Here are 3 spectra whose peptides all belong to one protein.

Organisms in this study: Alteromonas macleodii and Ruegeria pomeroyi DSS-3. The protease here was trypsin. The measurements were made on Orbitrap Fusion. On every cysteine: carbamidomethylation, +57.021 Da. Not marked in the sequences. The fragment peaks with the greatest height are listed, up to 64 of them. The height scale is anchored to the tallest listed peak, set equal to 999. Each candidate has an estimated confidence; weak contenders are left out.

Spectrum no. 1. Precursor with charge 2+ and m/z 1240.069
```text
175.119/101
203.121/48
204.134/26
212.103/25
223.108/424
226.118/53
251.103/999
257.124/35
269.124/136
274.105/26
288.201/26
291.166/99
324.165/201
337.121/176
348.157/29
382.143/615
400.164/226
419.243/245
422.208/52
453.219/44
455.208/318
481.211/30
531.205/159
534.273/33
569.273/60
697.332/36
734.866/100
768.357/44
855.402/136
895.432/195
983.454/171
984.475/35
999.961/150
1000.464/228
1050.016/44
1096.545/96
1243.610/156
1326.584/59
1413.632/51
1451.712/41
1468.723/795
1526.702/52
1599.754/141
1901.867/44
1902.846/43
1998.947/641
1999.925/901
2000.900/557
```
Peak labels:
y1: 175.12
int(PGG): 212.10
a2: 223.11
int(PQ): 226.12
b2: 251.10
int(PGGG): 269.12
y2: 288.20
b3: 382.14
int(PGGGM): 400.16
y3: 419.24
a4: 453.22
b4: 481.21
int(PGGGMM): 531.21
y4: 534.27
y12²⁺: 734.87
y7: 855.40
y8: 983.45
y18²⁺: 999.96
y18²⁺ iso1: 1000.46
y9: 1096.55
y10: 1243.61
y12: 1468.72
y13: 1599.75
y17: 1901.87
Peptide: SYMVPGGGMMPQFLQSSFDMLR (secure, 99%)
Likely interfering peptide: ISDEETDVTLSADAETFQQILSGEMNPTGAFMSGK/3 at m/z 1240.57, with y2 204.13, y3 291.17, y4 422.21, y5 569.27, y7 697.33, y9 895.43, y13 1326.58, y15 1526.70

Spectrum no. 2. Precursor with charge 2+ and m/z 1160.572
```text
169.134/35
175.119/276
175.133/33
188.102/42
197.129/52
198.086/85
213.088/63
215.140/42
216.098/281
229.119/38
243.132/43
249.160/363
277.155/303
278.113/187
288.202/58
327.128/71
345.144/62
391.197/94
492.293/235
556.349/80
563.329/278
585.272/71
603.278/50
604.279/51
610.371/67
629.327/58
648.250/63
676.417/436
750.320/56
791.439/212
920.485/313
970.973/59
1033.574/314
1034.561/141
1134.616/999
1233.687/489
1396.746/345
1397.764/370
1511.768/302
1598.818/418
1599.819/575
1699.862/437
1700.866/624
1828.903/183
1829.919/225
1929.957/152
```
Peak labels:
y1: 175.12
int(NT-CO): 188.10
int(TL-H2O): 197.13
int(NT-H2O): 198.09
int(TL): 215.14
int(NT): 216.10
int(DI): 229.12
int(LE): 243.13
a2: 249.16
b2: 277.16
int(YN): 278.11
y2: 288.20
int(NTE-H2O): 327.13
int(NTE): 345.14
b3: 391.20
y4: 492.29
y5: 563.33
b5-H2O: 603.28
y6: 676.42
y7: 791.44
y8: 920.49
y9: 1033.57
y10: 1134.62
y11: 1233.69
y12: 1396.75
y13: 1511.77
y14: 1598.82
y14 iso1: 1599.82
y15: 1699.86
y15 iso1: 1700.87
y16: 1828.90
y16 iso1: 1829.92
y17: 1929.96
Peptide: LYNTETSDYVTLEDIAGFIR (secure, 99%)

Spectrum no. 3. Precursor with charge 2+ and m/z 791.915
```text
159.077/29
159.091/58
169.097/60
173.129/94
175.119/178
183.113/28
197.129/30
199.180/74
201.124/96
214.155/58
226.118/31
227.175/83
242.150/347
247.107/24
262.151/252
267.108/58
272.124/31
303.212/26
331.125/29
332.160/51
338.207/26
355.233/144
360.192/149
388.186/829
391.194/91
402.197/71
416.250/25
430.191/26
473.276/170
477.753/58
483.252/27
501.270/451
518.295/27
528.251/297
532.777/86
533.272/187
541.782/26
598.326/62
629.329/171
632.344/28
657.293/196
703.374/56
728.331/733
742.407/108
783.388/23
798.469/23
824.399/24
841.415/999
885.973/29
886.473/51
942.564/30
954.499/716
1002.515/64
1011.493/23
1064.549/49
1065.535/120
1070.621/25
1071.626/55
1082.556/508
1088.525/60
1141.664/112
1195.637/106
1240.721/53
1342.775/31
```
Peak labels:
y1: 175.12
int(LL-CO): 199.18
int(LQ-CO): 214.16
int(LL): 227.18
int(LQ): 242.15
a2: 247.11
y2: 262.15
int(EH): 267.11
int(LLQ): 355.23
a3: 360.19
b3: 388.19
y3: 391.19
a4: 473.28
y8²⁺: 477.75
b4: 501.27
int(YLLQ): 518.30
y4: 528.25
y9-H2O²⁺: 532.78
y9-NH3²⁺: 533.27
y9²⁺: 541.78
y10²⁺: 598.33
b5: 629.33
y5: 657.29
y6: 728.33
b6: 742.41
y7: 841.42
y8: 954.50
y9-H2O: 1064.55
y9-NH3: 1065.54
y9: 1082.56
y10: 1195.64
Peptide: [Gln->pyro-Glu]-QYLLQIIAEHESR (secure, 99%)

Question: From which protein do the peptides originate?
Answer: Polyhydroxyalkanoate synthesis repressor PhaR (SPO1294, Q5LTW6, Ruegeria pomeroyi).

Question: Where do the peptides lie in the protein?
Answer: LYNTETSDYVTLEDIAGFIR (18-37), QYLLQIIAEHESR (56-68), SYMVPGGGMMPQFLQSSFDMLR (84-105).

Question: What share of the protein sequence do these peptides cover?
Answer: Together they cover 55 out of 185 residues (30%).